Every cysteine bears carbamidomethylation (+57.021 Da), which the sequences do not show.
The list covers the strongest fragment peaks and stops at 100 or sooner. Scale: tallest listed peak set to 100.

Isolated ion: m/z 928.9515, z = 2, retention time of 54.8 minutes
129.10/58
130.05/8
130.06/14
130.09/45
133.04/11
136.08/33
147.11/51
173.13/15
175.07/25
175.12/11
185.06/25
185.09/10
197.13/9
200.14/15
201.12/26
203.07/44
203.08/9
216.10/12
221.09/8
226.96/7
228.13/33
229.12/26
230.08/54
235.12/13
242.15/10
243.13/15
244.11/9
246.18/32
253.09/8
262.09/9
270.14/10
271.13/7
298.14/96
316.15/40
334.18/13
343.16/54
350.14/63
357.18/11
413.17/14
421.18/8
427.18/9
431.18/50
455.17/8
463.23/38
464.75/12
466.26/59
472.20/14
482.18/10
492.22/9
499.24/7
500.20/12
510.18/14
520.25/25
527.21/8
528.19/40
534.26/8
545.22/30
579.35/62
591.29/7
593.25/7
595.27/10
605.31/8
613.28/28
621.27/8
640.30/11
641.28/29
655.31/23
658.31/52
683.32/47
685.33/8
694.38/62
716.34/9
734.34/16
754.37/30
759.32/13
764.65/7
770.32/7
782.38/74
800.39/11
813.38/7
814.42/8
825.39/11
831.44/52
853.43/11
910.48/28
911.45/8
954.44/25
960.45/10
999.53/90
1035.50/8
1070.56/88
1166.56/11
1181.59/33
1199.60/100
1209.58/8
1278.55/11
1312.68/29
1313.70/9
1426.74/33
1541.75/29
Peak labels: 147.11 -> y1 +K; 246.18 -> y2 +V; 466.26 -> y4 +GY; 579.35 -> y5 +I; 694.38 -> y6 +D; 831.44 -> y7 +H; 464.75 -> y8^2 +P; 999.53 -> y9 +A; 1070.56 -> y10 +A; 1199.60 -> y11 +E; 1312.68 -> y12 +L; 1426.74 -> y13 +N; 1541.75 -> y14 +D; 203.07 -> b2 +DS; 316.15 -> b3 +I; 431.18 -> b4 +D; 545.22 -> b5 +N; 658.31 -> b6 +L; 1278.55 -> b12; 129.10 -> y1-H2O; 130.09 -> y1-NH3; 814.42 -> y7-NH3; 910.48 -> y8-H2O; 911.45 -> y8-NH3; 1181.59 -> y11-H2O; 591.29 -> y11-H2O^2; 185.06 -> b2-H2O; 298.14 -> b3-H2O; 413.17 -> b4-H2O; 527.21 -> b5-H2O; 528.19 -> b5-NH3; 640.30 -> b6-H2O; 641.28 -> b6-NH3; 770.32 -> b7-NH3; 175.07 -> a2; 173.13 -> internal SI-CO; 200.14 -> internal NL-CO; 201.12 -> internal SI; 221.09 -> internal GY; 228.13 -> internal NL; 229.12 -> internal ID; 230.08 -> internal DN; 235.12 -> internal PH; 243.13 -> internal LE; 253.09 -> internal HD; 334.18 -> internal IGY; 343.16 -> internal IDN; 350.14 -> internal PHD; 357.18 -> internal NLE; 421.18 -> internal APHD; 463.23 -> internal PHDI; 472.20 -> internal DNLE; 520.25 -> internal PHDIG; 683.32 -> internal PHDIGY; 136.08 -> immonium Y
Likeliest peptide: DSIDNLEAAPHDIGYVK
Confidence: 99%
Not ruled out: none found
Modified residues: none
Calculated mass: 1855.8952 Da
Precursor mass error: -3.6 ppm
Protein match: N-acetyl-D-glucosamine kinase (NAGK, Q9UJ70)
Protein positions: 169-185
Organism: Homo sapiens
Observed mass: 1855.888 Da
Stretches of unproven order: D1-S2, G14-Y15

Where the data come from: The analysed material came from Homo sapiens. Recorded for this sample: clinical group: rheumatoid arthritis; material: CD14+ monocytes; treatment: tocilizumab; time: 4 months; method: LC-MS/MS Q Exactive. The technique used to fragment the peptides was HCD.